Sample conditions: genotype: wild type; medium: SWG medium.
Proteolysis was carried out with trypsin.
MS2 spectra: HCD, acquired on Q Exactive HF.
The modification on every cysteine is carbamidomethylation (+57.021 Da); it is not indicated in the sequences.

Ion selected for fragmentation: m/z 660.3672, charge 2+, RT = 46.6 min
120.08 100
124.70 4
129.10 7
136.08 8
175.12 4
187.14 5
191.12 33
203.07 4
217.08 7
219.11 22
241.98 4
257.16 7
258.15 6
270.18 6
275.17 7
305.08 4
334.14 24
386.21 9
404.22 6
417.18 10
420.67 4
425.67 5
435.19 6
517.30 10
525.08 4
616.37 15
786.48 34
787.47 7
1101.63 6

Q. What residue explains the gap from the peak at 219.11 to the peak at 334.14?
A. It works out to 115.03, which fits aspartate (D) (residue mass 115.03).

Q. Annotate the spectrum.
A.
275.17,y2 +QK
404.22,y3 +E
517.30,y4 +L
616.37,y5 +V
786.48,y7 +GI
1101.63,y10 +DTV
219.11,b2 +FA
334.14,b3 +D
435.19,b4 +T
129.10,y1-H2O
257.16,y2-H2O
258.15,y2-NH3
386.21,y3-H2O
417.18,b4-H2O
191.12,a2
217.08,DT internal
270.18,VGI internal
120.08,Imm-F

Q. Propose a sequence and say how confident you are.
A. FADTVGIVLEQK, probability 99%

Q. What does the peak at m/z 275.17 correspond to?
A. For m/z 275.17, the assignment is y2: the last 2 residues (QK), charge 1+.